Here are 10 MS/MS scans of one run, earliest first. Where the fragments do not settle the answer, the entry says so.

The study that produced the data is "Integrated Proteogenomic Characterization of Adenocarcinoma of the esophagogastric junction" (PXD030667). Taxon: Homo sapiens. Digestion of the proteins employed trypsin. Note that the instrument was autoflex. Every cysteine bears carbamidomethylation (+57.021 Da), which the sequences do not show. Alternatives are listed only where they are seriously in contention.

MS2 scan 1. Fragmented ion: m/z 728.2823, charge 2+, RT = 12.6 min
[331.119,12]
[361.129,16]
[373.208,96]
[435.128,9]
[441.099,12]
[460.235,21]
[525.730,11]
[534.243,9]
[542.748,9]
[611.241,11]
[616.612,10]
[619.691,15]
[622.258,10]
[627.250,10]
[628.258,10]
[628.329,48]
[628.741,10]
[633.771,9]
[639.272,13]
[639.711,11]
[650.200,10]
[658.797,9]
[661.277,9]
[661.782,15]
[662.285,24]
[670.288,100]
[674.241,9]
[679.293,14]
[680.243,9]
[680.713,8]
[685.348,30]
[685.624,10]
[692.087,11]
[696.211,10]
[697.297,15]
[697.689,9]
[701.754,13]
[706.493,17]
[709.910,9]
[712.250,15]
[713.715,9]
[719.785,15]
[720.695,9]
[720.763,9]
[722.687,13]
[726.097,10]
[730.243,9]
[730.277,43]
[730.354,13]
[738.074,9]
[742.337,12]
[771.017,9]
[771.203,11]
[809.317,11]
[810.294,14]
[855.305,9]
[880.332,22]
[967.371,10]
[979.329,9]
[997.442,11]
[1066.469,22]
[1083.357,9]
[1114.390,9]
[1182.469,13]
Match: SDASS(+79.97)DQGPASPEK (medium, 70%) / SDAS(+79.97)SDQGPASPEK (very low, 30%)
Protein match: Bridge-like lipid transfer protein family member 3A (BLTP3A, Q6BDS2); Neutral mass: 1454.550 Da
Interpreted peaks (top candidate):
| m/z | ion |
|---|---|
| 361.13 | b4 |
| 373.21 | y3 |
| 441.10 | int(DASS(+79.97)) |
| 460.24 | y4 |
| 542.75 | y11-H3PO4²⁺ |
| 627.25 | y12²⁺ |
| 628.33 | y6 |
| 679.29 | parent-H3PO4²⁺ |
| 685.35 | y7 |
| 719.79 | parent-NH3²⁺ |
| 730.28 | b8-H3PO4 |
| 771.20 | b7 |
| 997.44 | y10-H3PO4 |
| 1083.36 | b11 |
| 1182.47 | y11 |

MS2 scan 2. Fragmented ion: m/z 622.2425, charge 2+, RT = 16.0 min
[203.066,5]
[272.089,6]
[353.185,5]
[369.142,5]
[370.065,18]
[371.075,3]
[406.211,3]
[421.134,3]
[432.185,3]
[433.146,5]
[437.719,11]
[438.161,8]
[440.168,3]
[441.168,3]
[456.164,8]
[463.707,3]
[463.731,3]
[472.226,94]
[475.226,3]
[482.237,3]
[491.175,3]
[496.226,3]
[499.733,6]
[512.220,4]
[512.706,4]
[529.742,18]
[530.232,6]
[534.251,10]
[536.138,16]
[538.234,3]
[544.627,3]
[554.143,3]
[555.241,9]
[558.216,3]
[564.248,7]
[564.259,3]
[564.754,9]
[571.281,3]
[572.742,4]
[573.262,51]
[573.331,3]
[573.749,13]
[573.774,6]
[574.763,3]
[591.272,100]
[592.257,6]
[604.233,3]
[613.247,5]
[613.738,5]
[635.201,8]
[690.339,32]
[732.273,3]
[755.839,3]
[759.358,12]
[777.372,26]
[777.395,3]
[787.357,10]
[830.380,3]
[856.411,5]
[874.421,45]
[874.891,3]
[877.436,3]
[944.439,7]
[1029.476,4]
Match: SDS(+79.97)PSVGETER (high, 99%)
Modifications: phosphorylation on S3; Explained intensity: 73%; Protein match: Poly(A) polymerase gamma (PAPOLG, Q9BWT3); Neutral mass: 1242.470 Da
Interpreted peaks:
| m/z | ion |
|---|---|
| 203.07 | b2 |
| 272.09 | b3-H3PO4 |
| 369.14 | b4-H3PO4 |
| 370.07 | b3 |
| 437.72 | y8²⁺ |
| 456.16 | b5-H3PO4 |
| 472.23 | y9-H3PO4²⁺ |
| 512.71 | y9-NH3²⁺ |
| 529.74 | y10-H3PO4²⁺ |
| 534.25 | y4 |
| 536.14 | b5-H2O |
| 554.14 | b5 |
| 555.24 | b6-H3PO4 |
| 573.26 | parent-H3PO4²⁺ |
| 591.27 | y5 |
| 613.25 | parent-H2O²⁺ |
| 613.74 | parent-NH3²⁺ |
| 635.20 | b6-H2O |
| 690.34 | y6 |
| 759.36 | y7-H2O |
| 777.37 | y7 |
| 856.41 | y8-H2O |
| 874.42 | y8 |

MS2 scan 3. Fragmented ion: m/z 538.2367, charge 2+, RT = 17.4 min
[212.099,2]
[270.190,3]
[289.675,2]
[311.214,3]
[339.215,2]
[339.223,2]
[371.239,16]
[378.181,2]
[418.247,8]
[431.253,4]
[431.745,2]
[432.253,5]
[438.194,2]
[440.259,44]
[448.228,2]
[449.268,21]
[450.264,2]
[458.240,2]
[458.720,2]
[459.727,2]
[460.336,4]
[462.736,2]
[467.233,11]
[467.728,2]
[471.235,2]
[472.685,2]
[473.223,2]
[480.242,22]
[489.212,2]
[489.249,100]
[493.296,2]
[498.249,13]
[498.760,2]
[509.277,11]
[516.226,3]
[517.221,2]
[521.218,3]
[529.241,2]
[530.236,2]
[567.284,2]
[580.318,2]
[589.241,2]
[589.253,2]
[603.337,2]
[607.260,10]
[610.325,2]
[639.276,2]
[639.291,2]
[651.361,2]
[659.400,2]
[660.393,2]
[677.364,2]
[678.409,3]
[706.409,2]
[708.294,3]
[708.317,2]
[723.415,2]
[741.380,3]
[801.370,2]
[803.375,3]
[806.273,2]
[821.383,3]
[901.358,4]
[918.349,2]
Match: RLS(+79.97)TS(+79.97)PVR (medium, 80%) / RLST(+79.97)S(+79.97)PVR (very low, 15%)
Protein match: Band 4.1-like protein 3 (EPB41L3, Q9Y2J2); Neutral mass: 1074.459 Da
Interpreted peaks (top candidate):
| m/z | ion |
|---|---|
| 270.19 | b2 |
| 339.22 | b3-H3PO4 |
| 371.24 | y3 |
| 440.26 | b4-H3PO4 |
| 489.25 | parent-H3PO4²⁺ |
| 521.22 | b4-NH3 |
| 529.24 | parent-H2O²⁺ |
| 607.26 | b5-H3PO4 |
| 639.29 | y5 |
| 708.32 | y6-H3PO4 |
| 803.38 | b7-H3PO4 |
| 806.27 | y6 |
| 821.38 | y7-H3PO4 |
| 901.36 | b7 |

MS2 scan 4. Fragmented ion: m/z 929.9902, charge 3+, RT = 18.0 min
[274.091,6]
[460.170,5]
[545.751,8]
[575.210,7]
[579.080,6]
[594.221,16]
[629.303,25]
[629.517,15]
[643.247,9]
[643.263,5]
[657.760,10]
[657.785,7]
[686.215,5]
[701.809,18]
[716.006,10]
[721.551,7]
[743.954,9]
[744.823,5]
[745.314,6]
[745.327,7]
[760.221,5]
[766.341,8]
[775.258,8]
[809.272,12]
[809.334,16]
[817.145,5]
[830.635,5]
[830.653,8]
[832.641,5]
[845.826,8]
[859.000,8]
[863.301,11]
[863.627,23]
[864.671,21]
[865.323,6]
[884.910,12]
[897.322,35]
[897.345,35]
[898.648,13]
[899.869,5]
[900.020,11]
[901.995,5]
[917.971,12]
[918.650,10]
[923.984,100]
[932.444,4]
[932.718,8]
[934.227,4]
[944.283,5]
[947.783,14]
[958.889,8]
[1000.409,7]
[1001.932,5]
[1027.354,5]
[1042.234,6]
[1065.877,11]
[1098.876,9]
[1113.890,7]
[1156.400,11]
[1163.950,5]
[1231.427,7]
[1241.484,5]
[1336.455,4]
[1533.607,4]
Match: EAYNDS(+79.97)S(+79.97)DEESSSHHGPGVQCAHQ (medium, 80%) / EAY(+79.97)NDSS(+79.97)DEESSSHHGPGVQCAHQ (very low, 5%)
Protein match: DnaJ homolog subfamily A member 2 (DNAJA2, O60884); Neutral mass: 2786.949 Da
Interpreted peaks (top candidate):
| m/z | ion |
|---|---|
| 545.75 | y10²⁺ |
| 575.21 | b5-H2O |
| 643.26 | y5 |
| 657.79 | y12²⁺ |
| 744.82 | y14²⁺ |
| 745.33 | y14²⁺+i |
| 760.22 | b6 |
| 809.33 | y15²⁺ |
| 863.30 | y22³⁺ |
| 863.63 | y22³⁺+i |
| 897.32 | parent-H3PO4³⁺ |
| 923.98 | parent-H2O³⁺ |
| 944.28 | b8-H3PO4 |
| 1042.23 | b8 |

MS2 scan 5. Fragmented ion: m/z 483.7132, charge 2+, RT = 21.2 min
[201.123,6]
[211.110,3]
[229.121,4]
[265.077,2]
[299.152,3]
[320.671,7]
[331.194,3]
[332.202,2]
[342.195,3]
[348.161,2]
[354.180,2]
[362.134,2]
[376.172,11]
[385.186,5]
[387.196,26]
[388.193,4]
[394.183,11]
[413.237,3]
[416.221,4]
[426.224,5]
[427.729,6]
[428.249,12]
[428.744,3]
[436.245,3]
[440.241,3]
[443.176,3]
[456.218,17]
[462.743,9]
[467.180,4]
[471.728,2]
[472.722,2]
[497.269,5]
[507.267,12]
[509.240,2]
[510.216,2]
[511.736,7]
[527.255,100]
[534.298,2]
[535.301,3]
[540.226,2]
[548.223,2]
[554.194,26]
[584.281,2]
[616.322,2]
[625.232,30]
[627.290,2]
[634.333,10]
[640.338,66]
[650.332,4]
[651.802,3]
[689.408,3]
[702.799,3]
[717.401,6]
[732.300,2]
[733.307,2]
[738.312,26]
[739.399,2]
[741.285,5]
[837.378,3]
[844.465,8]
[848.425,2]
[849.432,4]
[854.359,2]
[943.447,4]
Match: EVLAS(+79.97)PDR (high, 99%)
Modifications: phosphorylation on S5; Explained intensity: 59%; Protein match: 182 kDa tankyrase-1-binding protein (TNKS1BP1, Q9C0C2); Neutral mass: 965.412 Da
Interpreted peaks:
| m/z | ion |
|---|---|
| 201.12 | a2 |
| 320.67 | y6-H3PO4²⁺ |
| 387.20 | y3 |
| 413.24 | b4 |
| 456.22 | y4-H3PO4 |
| 527.26 | y5-H3PO4 |
| 554.19 | y4 |
| 625.23 | y5 |
| 640.34 | y6-H3PO4 |
| 738.31 | y6 |
| 739.40 | y7-H3PO4 |
| 837.38 | y7 |

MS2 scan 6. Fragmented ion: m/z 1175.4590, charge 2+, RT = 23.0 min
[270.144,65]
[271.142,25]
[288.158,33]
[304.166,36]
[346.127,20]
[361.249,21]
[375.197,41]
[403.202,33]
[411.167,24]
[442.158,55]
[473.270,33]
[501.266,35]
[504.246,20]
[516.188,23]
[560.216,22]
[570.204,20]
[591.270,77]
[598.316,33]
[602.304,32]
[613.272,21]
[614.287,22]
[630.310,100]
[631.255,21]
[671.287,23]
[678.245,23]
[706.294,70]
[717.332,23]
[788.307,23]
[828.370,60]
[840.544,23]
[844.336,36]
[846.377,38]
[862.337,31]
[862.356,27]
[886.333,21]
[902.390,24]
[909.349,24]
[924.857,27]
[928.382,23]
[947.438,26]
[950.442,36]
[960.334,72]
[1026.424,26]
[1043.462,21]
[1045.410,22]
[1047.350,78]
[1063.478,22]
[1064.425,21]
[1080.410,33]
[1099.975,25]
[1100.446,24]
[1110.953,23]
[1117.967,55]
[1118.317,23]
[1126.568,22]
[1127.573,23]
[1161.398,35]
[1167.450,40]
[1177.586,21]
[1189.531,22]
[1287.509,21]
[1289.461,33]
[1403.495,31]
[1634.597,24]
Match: SSLVNESETNQNSSS(+79.97)DSEAER (medium, 80%) / SSLVNESETNQNSS(+79.97)SDSEAER (very low, 15%)
Protein match: Transcription factor 7-like 2 (TCF7L2, Q9NQB0); Neutral mass: 2348.903 Da
Interpreted peaks (top candidate):
| m/z | ion |
|---|---|
| 270.14 | b3-H2O |
| 288.16 | b3 |
| 304.17 | y2 |
| 375.20 | y3 |
| 473.27 | a5 |
| 501.27 | b5 |
| 504.25 | y4 |
| 591.27 | y5 |
| 613.27 | b6-NH3 |
| 630.31 | b6 |
| 706.29 | y6 |
| 717.33 | b7 |
| 828.37 | b8-H2O |
| 846.38 | b8 |
| 862.36 | y8-H3PO4 |
| 947.44 | b9 |
| 960.33 | y8 |
| 1043.46 | b10-H2O |
| 1047.35 | y9 |
| 1161.40 | y10 |
| 1189.53 | b11 |
| 1289.46 | y11 |
| 1403.50 | y12 |

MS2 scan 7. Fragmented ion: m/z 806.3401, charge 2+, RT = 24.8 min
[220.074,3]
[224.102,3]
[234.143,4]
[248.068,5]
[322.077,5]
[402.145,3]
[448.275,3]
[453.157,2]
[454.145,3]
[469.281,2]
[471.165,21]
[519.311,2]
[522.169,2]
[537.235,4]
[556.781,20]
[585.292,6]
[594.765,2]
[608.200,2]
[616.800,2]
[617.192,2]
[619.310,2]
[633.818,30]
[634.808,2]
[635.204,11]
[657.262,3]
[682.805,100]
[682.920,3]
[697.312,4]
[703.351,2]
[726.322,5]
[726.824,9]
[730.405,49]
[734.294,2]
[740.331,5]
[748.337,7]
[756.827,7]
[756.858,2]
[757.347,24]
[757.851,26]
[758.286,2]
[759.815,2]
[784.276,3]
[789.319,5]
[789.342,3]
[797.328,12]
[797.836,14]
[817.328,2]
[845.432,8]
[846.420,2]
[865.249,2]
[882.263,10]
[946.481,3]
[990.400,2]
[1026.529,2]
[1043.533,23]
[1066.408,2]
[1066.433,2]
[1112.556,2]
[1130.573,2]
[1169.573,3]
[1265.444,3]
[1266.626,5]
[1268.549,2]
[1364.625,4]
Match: CSPGS(+79.97)PTDPNATLSK (high, 99%)
Modifications: phosphorylation on S5; Explained intensity: 80%; Protein match: Forkhead box protein J2 (FOXJ2, Q9P0K8); Neutral mass: 1610.666 Da
Interpreted peaks:
| m/z | ion |
|---|---|
| 220.07 | a2 |
| 234.14 | y2 |
| 248.07 | b2 |
| 322.08 | int(PGS(+79.97)) |
| 402.15 | b4 |
| 448.28 | y4 |
| 471.17 | b5-H3PO4 |
| 519.31 | y5 |
| 556.78 | y11-H3PO4²⁺ |
| 585.29 | y12-H3PO4²⁺ |
| 633.82 | y13-H3PO4²⁺ |
| 635.20 | int(PGS(+79.97)PTD) |
| 682.81 | y13²⁺ |
| 726.32 | y14²⁺ |
| 726.82 | y14²⁺+i |
| 730.41 | y7 |
| 757.35 | parent-H3PO4²⁺ |
| 757.85 | parent-H3PO4²⁺+i |
| 797.33 | parent-H2O²⁺ |
| 797.84 | parent-H2O²⁺+i |
| 845.43 | y8 |
| 882.26 | b8 |
| 946.48 | y9 |
| 1043.53 | y10 |
| 1112.56 | y11-H3PO4 |
| 1169.57 | y12-H3PO4 |
| 1265.44 | b12 |
| 1266.63 | y13-H3PO4 |

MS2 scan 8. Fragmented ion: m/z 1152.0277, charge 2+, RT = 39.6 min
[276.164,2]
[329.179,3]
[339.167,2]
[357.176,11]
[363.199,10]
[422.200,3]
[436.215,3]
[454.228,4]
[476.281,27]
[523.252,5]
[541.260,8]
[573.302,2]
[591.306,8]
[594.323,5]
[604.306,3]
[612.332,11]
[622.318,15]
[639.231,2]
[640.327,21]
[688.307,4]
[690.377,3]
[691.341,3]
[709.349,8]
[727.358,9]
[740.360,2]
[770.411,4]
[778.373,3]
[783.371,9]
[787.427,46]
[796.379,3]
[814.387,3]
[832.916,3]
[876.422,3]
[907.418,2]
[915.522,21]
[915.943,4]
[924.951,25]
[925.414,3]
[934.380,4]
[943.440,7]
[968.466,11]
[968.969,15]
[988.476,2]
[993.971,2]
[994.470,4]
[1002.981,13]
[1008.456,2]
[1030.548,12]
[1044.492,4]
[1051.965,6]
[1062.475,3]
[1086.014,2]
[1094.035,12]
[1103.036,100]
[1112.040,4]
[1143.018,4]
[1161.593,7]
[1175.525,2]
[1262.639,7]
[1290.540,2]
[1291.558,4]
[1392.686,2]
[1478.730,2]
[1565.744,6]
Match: SISS(+79.97)PSVSSETMDKPVDLSTR (low, 55%) / SIS(+79.97)SPSVSSETMDKPVDLSTR (low, 45%)
Protein match: E3 SUMO-protein ligase RanBP2 (RANBP2, P49792); Neutral mass: 2302.041 Da
Interpreted peaks (top candidate):
| m/z | ion |
|---|---|
| 276.16 | y2 |
| 357.18 | b4-H3PO4 |
| 363.20 | y3 |
| 454.23 | b5-H3PO4 |
| 476.28 | y4 |
| 541.26 | b6-H3PO4 |
| 573.30 | y5-H2O |
| 591.31 | y5 |
| 639.23 | b6 |
| 640.33 | b7-H3PO4 |
| 690.38 | y6 |
| 727.36 | b8-H3PO4 |
| 770.41 | y7-NH3 |
| 783.37 | y14²⁺ |
| 787.43 | y7 |
| 814.39 | b9-H3PO4 |
| 832.92 | y15²⁺ |
| 876.42 | y16²⁺ |
| 915.52 | y8 |
| 915.94 | y17-H2O²⁺ |
| 924.95 | y17²⁺ |
| 943.44 | b10-H3PO4 |
| 1002.98 | y19-H3PO4²⁺ |
| 1008.46 | y18²⁺ |
| 1030.55 | y9 |
| 1044.49 | b11-H3PO4 |
| 1051.97 | y19²⁺ |
| 1103.04 | parent-H3PO4²⁺ |
| 1143.02 | parent-H2O²⁺ |
| 1161.59 | y10 |
| 1175.53 | b12-H3PO4 |
| 1262.64 | y11 |
| 1290.54 | b13-H3PO4 |
| 1478.73 | y13 |
| 1565.74 | y14 |

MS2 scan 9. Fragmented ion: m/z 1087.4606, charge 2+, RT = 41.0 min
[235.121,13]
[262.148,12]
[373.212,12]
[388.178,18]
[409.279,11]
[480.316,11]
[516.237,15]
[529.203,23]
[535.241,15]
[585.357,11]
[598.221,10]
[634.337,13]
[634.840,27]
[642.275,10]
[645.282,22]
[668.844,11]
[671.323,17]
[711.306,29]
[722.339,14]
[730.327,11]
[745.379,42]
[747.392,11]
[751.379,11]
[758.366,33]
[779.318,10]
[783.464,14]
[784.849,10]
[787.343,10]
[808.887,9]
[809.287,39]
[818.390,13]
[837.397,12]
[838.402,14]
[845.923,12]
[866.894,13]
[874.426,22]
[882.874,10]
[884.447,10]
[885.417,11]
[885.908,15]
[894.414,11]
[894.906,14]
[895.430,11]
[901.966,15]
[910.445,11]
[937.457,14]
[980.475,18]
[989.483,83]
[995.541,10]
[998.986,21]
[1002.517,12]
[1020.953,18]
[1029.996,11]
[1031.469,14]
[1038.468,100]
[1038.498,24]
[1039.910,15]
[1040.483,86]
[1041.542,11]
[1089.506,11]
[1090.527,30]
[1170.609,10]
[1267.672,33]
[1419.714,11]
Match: WTDGS(+79.97)LS(+79.97)PPAKEPLASDSR (high, 99%)
Modifications: phosphorylation on S5 and phosphorylation on S7; Explained intensity: 30%; Protein match: Rho guanine nucleotide exchange factor 11 (ARHGEF11, O15085); Neutral mass: 2172.907 Da
Interpreted peaks:
| m/z | ion |
|---|---|
| 262.15 | y2 |
| 529.20 | b5-H3PO4 |
| 535.24 | y5 |
| 634.34 | y12²⁺ |
| 668.84 | y13-H3PO4²⁺ |
| 745.38 | y7 |
| 808.89 | y15-H3PO4²⁺ |
| 809.29 | b7-H3PO4 |
| 837.40 | y16-H3PO4²⁺ |
| 874.43 | y8 |
| 894.91 | y17-H3PO4²⁺ |
| 1002.52 | y9 |
| 1038.47 | parent-H3PO4²⁺ |
| 1170.61 | y11 |
| 1267.67 | y12 |

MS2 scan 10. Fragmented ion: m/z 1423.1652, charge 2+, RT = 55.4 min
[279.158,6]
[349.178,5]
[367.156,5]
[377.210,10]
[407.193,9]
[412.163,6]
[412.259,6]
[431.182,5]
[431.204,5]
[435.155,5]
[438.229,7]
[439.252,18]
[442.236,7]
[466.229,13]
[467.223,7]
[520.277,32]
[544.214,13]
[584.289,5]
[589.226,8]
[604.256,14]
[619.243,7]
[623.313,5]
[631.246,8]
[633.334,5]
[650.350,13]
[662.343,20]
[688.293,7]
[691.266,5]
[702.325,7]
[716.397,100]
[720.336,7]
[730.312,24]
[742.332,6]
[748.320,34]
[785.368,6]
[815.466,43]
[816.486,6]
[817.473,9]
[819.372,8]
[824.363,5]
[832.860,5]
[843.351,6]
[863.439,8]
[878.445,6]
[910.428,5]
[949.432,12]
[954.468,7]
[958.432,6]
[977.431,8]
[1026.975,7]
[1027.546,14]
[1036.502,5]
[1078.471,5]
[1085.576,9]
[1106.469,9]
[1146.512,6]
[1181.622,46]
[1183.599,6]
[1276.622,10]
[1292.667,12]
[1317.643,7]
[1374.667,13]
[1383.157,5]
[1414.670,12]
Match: VPT(+79.97)PSSVASAETNSQQPGPDVPVLEMK (medium, 80%) / VPTPS(+79.97)SVASAETNSQQPGPDVPVLEMK (very low, 5%)
Protein match: CREB-binding protein (CREBBP, Q92793); Neutral mass: 2844.316 Da
Interpreted peaks (top candidate):
| m/z | ion |
|---|---|
| 407.19 | y3 |
| 439.25 | int(PVLE) |
| 466.23 | int(PGPDV) |
| 520.28 | y4 |
| 544.21 | b5-H2O |
| 631.25 | b6-H2O |
| 650.35 | b7-H3PO4 |
| 716.40 | y6 |
| 730.31 | b7-H2O |
| 748.32 | b7 |
| 815.47 | y7 |
| 949.43 | a10 |
| 977.43 | b10 |
| 1027.55 | y9 |
| 1078.47 | a11 |
| 1106.47 | b11 |
| 1181.62 | y11 |